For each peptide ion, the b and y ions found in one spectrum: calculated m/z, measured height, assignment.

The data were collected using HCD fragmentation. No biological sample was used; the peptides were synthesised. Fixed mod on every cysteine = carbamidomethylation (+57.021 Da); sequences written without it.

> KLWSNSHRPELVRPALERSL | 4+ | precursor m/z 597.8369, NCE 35
110.071=2 H immonium
132.102=2 y1
219.134=1 y2
242.186=3 b2
375.235=1 y3
393.229=1 y7²⁺
428.266=1 b3
504.278=1 y4
505.270=1 b8²⁺
512.639=1 y13³⁺
520.814=1 y9²⁺
558.325=1 y14³⁺
577.356=6 y10²⁺
587.336=1 y15³⁺
625.350=3 y16³⁺
654.361=23 y17³⁺
690.404=7 y12²⁺
716.387=100 y18³⁺
754.082=55 y19³⁺
785.452=9 y7
981.037=1 y17²⁺

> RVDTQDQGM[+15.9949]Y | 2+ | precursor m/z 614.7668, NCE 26
182.081=31 y1
256.177=7 b2
329.117=31 y2
358.172=3 b6²⁺
371.204=14 b3
386.138=32 y3
422.201=9 b7²⁺
450.712=90 b8²⁺
472.251=10 b4
514.197=9 y4
524.230=60 b9²⁺
600.310=43 b5
629.224=13 y5
715.337=45 b6
757.282=4 y6
843.396=81 b7
858.330=3 y7
900.417=100 b8
973.357=2 y8
1047.452=50 b9

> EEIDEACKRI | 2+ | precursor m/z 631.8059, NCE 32
259.092=59 b2
288.203=9 y2
324.187=3 y5²⁺
388.708=9 y6²⁺
416.298=8 y3
446.221=28 y7²⁺
487.203=3 b4
502.763=32 y8²⁺
566.259=24 b9²⁺
567.285=10 y9²⁺
576.329=22 y4
647.366=37 y5
776.408=49 y6
891.435=100 y7
1004.519=46 y8

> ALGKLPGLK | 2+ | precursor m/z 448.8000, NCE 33
147.113=17 y1
185.128=17 b2
242.150=2 b3
260.197=5 y2
317.218=5 y3
328.229=4 y6²⁺
356.739=19 y7²⁺
370.245=3 b4
413.281=27 y8²⁺
414.271=100 y4
483.329=8 b5
527.355=29 y5
580.382=1 b6
637.403=7 b7
655.450=6 y6
712.472=79 y7
750.487=3 b8
825.556=4 y8